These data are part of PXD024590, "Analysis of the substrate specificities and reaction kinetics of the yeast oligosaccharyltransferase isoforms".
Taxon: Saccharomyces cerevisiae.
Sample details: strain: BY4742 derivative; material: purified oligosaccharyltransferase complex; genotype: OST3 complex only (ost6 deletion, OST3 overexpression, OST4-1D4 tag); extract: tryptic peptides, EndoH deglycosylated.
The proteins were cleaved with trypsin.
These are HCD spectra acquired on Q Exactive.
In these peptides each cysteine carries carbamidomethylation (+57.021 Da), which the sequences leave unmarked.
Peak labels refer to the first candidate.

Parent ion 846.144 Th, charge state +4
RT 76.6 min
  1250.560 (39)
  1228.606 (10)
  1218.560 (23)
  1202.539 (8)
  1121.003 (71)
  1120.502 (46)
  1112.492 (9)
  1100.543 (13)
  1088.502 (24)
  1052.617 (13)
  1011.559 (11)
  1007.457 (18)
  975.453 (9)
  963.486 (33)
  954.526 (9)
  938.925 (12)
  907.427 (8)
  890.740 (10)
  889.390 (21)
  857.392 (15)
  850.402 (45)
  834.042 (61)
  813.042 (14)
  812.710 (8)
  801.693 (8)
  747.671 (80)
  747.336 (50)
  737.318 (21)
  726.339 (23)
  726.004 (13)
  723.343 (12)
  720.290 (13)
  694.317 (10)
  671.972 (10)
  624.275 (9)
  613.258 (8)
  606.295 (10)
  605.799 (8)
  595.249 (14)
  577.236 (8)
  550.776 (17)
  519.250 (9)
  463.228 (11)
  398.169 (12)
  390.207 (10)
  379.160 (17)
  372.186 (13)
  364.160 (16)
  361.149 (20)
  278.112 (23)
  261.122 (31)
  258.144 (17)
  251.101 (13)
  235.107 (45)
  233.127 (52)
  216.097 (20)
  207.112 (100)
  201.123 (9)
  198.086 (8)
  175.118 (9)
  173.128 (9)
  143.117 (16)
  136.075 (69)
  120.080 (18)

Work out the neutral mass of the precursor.
It is 3380.547 Da, since (m/z − 1.00728) × 4 gives that value.

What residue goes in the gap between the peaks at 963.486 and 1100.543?
Taking the difference yields 137.057, in agreement with histidine (H), residue mass 137.059.

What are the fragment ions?
  175.118 y1 +R
  390.207 y3 +TN
  519.250 y4 +E
  737.318 y5 +W[+31.9898]
  850.402 y6 +L
  963.486 y7 +L
  1100.543 y8 +H
  550.776 y8(2+)
  1228.606 y9 +Q
  889.390 y14(2+)
  938.925 y15(2+) +V
  1007.457 y16(2+) +H
  671.972 y16(3+)
  1120.502 y18(2+) +PE
  747.336 y18(3+)
  801.693 y19(3+) +Y
  1250.560 y20(2+) +P
  834.042 y20(3+)
  890.740 y22(3+) +GI
  235.107 b2 +SF
  398.169 b3 +Y
  613.258 b5 +NT
  720.290 y5-NH3
  605.799 y9-H2O(2+)
  606.295 y9-NH3(2+)
  857.392 y14-CH4SO(2+)
  975.453 y16-CH4SO(2+)
  1088.502 y18-CH4SO(2+)
  1218.560 y20-CH4SO(2+)
  595.249 b5-H2O
  694.317 b6-H2O
  207.112 a2
  173.128 int TV-CO
  198.086 int NT-H2O
  201.123 int TV
  216.097 int NT
  233.127 int PY-CO
  258.144 int TVG
  261.122 int PY
  278.112 int YN
  361.149 int YNT-H2O
  364.160 int PEH
  372.186 int NTVG
  379.160 int YNT
  463.228 int PEHV
  624.275 int PYPEH
  723.343 int PYPEHV
  120.080 F immonium
  136.075 Y immonium
  747.671 y18(3+) iso1
  1121.003 y18(2+) iso1

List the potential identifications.
SFYNTVGIPYPEHVGM[+15.9949]SEEQHLLW[+31.9898]ETNR [90%]